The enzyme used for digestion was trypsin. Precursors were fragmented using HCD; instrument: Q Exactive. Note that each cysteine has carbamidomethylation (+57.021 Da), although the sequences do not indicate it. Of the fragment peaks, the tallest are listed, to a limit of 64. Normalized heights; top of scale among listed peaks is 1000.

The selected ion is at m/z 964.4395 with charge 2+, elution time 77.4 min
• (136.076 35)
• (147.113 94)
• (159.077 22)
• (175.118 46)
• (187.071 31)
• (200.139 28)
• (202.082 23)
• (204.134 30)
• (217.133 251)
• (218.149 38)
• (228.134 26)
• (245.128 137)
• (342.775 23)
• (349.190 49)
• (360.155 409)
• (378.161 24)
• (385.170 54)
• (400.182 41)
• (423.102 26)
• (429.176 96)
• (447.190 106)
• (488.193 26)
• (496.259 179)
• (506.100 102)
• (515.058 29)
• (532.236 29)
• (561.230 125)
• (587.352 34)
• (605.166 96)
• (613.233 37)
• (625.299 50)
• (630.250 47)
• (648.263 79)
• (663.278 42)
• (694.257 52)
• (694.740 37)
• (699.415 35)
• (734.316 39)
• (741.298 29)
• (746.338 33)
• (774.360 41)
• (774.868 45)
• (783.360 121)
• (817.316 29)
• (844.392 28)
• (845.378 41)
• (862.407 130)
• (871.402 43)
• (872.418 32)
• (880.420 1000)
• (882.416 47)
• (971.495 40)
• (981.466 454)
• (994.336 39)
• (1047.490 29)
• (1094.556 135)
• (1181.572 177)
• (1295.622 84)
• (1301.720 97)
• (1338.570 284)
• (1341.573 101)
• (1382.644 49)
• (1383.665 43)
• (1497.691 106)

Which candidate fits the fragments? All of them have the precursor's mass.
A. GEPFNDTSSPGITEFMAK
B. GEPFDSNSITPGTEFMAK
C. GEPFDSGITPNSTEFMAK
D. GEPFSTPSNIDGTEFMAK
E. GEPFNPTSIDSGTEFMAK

Candidate B: GEPFDSNSITPGTEFMAK. Matches among the b and y ions: 9 for A, 15 for B, 10 for C, 9 for D and 10 for E.

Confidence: secure
Interpreted peaks:
* 147.113 = y(1)
* 159.077 = a(2)
* 187.071 = b(2)
* 200.139 = y(2)-H2O
* 202.082 = int SN
* 217.133 = int PF-CO
* 218.149 = y(2)
* 245.128 = int PF
* 349.190 = y(3)
* 360.155 = int PFD
* 385.170 = int PGTE
* 496.259 = y(4)
* 532.236 = int PGTEF
* 561.230 = int PFDSN
* 625.299 = y(5)
* 648.263 = int PFDSNS
* 663.278 = int PGTEFM
* 783.360 = y(7)
* 862.407 = y(8)-H2O
* 871.402 = y(16)²⁺
* 880.420 = y(8)
* 981.466 = y(9)
* 1094.556 = y(10)
* 1181.572 = y(11)
* 1295.622 = y(12)
* 1382.644 = y(13)
* 1497.691 = y(14)